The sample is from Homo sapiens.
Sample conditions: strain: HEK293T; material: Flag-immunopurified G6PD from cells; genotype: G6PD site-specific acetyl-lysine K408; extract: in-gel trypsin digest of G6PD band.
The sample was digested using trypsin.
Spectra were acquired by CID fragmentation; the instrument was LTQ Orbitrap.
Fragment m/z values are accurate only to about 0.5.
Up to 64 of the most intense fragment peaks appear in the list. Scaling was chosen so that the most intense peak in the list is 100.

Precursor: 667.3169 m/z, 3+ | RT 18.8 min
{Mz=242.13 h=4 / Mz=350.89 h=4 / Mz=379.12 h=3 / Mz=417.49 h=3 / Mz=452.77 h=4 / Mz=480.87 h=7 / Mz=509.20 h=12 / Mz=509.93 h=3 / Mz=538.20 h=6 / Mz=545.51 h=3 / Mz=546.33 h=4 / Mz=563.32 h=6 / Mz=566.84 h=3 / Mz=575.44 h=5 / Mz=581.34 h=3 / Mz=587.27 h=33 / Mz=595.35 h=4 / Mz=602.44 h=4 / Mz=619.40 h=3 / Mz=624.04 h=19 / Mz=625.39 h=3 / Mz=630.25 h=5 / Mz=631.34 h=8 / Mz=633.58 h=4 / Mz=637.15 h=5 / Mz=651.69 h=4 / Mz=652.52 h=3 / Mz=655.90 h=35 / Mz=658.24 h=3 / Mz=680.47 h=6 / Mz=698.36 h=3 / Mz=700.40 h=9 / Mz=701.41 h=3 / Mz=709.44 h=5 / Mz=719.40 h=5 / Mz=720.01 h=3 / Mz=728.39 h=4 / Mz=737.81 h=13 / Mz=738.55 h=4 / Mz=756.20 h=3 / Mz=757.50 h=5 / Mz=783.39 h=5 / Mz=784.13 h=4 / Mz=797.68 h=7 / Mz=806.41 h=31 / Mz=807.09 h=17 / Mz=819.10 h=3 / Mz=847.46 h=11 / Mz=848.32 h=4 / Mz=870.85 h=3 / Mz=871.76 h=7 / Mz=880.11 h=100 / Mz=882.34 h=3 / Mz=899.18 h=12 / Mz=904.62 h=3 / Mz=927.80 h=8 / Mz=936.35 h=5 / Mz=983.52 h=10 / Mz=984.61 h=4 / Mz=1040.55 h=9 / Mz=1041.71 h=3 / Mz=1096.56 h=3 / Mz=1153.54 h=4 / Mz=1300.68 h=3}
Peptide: LQFH(cam)DVAGDIFHQQC(cam)K
Estimated probability: 45%
Also possible: LQFHD(cam)VAGDIFHQQC(cam)K (confidence 25%); LQFHDVAGDIFH(cam)QQC(cam)K (confidence 5%)
Measured neutral mass: 1998.929 Da
Peak annotations (top candidate): 563.32 y4, 700.40 y5, 847.46 y6, 480.87 y7(2+), 566.84 y9(2+), 602.44 y10(2+), 709.44 y12(2+), 806.41 y13(2+), 880.11 y14(2+), 587.27 y14(3+), 242.13 b2, 698.36 b5, 1040.55 b9, 1153.54 b10, 1300.68 b11, 719.40 b12(2+), 783.39 b13(2+), 546.33 y4-17, 680.47 b5-18, 624.04 y15-18(3+) or y15-17(3+), 701.41 y5+i, 848.32 y6+i, 1041.71 b9+i